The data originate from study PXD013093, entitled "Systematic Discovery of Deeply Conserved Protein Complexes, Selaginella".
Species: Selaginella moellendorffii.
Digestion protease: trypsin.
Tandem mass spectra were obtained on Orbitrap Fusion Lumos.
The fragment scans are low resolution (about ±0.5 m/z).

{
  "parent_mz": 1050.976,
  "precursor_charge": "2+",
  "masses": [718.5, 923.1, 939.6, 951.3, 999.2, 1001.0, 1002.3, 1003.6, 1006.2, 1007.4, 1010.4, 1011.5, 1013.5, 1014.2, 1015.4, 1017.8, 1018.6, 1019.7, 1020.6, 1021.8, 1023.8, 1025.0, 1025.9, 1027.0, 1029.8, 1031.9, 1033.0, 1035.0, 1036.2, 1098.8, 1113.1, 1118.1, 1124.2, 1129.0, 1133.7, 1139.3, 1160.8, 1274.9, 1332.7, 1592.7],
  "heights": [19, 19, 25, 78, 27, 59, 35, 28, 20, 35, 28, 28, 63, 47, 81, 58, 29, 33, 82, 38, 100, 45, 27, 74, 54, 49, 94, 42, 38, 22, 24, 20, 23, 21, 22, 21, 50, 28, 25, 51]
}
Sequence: EAPDTANGANPTLEDGGQSTR
ID confidence: 60%
Could also be: something else (40%)
Fragment ions: 1160.8 = y11+ | 1274.9 = y12+ | 951.3 = y19++ | 1139.3 = b12+ | 1592.7 = b17-H2O+ | 1010.4 = a11+